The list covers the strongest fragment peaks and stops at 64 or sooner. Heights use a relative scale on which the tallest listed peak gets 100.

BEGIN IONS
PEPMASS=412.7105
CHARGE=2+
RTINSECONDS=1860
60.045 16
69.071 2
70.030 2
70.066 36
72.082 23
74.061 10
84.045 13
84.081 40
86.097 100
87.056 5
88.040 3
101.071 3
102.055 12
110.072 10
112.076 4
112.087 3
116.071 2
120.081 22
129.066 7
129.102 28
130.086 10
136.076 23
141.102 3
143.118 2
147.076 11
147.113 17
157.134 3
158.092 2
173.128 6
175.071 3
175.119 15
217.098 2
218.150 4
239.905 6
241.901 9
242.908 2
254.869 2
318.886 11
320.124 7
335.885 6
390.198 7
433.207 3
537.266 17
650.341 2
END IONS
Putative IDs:
  SSIFD(cam)AK (75%)
  none of these (25%)
Ions assigned: a1 60.05 | Imm-K-NH3 84.08 | Imm-L/I 86.10 | Imm-F 120.08 | y1-H2O 129.10 | y1-NH3 130.09 | a2 147.08 | y1 147.11 | b2 175.07 | y2 218.15 | internal FD(cam) 320.12 | y3 390.20 | internal IFD(cam) 433.21 | y4 537.27

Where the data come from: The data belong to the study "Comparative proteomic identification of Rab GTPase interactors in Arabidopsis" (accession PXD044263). Sample organism: Arabidopsis thaliana. Experimental condition: strain: Col-0; material: roots; treatment: naphthyl acetic acid; dose: 5 µM; time: 3 days after treatment (17 days growth); medium: 0.3x Murashige and Skoog, 1% sucrose, liquid; extract: anti-GFP co-immunoprecipitation of crosslinked microsomes. The digest was prepared with trypsin. Run on Q Exactive.